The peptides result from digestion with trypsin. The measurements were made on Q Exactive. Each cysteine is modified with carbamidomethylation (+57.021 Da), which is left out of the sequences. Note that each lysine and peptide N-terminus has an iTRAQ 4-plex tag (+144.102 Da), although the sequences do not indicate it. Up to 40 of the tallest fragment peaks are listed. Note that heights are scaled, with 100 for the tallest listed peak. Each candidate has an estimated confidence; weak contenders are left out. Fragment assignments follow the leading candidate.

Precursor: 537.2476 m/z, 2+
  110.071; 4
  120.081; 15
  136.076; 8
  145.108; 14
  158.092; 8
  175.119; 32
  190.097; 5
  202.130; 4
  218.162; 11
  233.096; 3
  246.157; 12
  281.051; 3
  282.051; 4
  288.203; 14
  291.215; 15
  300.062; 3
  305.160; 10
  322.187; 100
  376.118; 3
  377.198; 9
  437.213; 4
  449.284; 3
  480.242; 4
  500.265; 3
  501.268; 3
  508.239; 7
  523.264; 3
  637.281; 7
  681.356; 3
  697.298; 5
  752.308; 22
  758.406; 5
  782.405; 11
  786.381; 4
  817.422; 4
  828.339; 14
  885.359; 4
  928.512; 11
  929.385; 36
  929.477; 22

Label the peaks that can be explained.
- y(1) +R, 175.119
- y(2) +F, 322.187
- y(3) +D, 437.213
- y(5) +ME, 697.298
- y(6) +M, 828.339
- b(1) +T, 246.157
- b(2) +M, 377.198
- b(3) +M, 508.239
- b(4) +E, 637.281
- b(5) +D, 752.308
- y(1)-NH3, 158.092
- y(2)-NH3, 305.160
- a(1), 218.162
- a(3), 480.242
- internal MED, 376.118
- F immonium, 120.081
- cleaved tag, 145.108

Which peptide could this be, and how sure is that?
* TMMEDFR - 99%

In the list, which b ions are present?
b1, b2, b3, b4 and b5.

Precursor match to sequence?
The mass error is +0.3 ppm, as the calculated m/z is 537.2474.

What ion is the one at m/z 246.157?
Peak at m/z 246.157, assigned b(1): the first residue (T), charge 1+.